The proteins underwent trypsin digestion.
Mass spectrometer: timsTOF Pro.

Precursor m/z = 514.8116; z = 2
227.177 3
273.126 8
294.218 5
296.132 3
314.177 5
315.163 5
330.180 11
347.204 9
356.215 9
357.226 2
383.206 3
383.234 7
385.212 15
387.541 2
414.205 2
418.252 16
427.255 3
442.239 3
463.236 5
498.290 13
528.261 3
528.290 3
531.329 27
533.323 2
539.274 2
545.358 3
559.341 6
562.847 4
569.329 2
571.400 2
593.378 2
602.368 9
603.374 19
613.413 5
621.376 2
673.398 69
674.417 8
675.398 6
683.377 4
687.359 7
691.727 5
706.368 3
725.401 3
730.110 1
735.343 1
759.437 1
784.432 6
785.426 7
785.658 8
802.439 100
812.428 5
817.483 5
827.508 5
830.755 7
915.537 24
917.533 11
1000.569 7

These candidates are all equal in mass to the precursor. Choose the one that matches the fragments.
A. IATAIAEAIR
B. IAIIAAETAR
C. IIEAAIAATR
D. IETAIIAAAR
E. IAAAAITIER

C
Matching the b and y ions to the spectrum gives 1 for A, 2 for B, 10 for C, 1 for D and 1 for E.

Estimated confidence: 99%
Ion assignments:
ion	m/z
b2	227.177
y3-NH3	330.180
y3	347.204
b3	356.215
b4	427.255
b5	498.290
y5	531.329
y6	602.368
y7	673.398
y8-H2O	784.432
y8-NH3	785.426
y8	802.439
y9	915.537